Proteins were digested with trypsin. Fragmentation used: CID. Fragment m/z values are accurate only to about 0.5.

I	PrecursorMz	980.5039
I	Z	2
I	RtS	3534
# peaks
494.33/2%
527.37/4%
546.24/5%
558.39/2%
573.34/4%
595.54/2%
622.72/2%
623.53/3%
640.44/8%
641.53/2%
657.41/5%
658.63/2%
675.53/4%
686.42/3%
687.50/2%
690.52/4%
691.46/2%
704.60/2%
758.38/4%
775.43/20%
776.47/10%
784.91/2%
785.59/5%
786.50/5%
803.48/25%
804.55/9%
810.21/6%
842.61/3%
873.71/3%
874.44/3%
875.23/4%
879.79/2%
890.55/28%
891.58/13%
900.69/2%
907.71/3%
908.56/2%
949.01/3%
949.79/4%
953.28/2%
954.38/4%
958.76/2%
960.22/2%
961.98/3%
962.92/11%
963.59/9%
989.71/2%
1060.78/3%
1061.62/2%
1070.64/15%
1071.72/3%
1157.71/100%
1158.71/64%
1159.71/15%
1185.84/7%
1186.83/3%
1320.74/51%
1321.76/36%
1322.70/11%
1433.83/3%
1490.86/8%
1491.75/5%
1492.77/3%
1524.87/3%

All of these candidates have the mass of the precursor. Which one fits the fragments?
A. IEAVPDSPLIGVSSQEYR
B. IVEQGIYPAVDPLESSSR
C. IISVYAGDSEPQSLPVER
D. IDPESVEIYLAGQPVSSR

Choose B, IVEQGIYPAVDPLESSSR. Per candidate, the matched b and y ions number 1 for A, 17 for B, 3 for C and 3 for D.

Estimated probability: 0.99
Assigned peaks:
* 527.37 = b_5
* 623.53 = b_6-17
* 640.44 = b_6
* 641.53 = b_6 iso1
* 758.38 = y_7-17
* 775.43 = y_7
* 776.47 = y_7 iso1
* 785.59 = b_7-18
* 803.48 = b_7
* 804.55 = b_7 iso1
* 890.55 = y_8
* 891.58 = y_8 iso1
* 900.69 = b_8
* 989.71 = y_9
* 1070.64 = b_10
* 1071.72 = b_10 iso1
* 1157.71 = y_11
* 1158.71 = y_11 iso1
* 1185.84 = b_11
* 1186.83 = b_11 iso1
* 1320.74 = y_12
* 1321.76 = y_12 iso1
* 1433.83 = y_13
* 1490.86 = y_14
* 1491.75 = y_14 iso1
* 1524.87 = b_14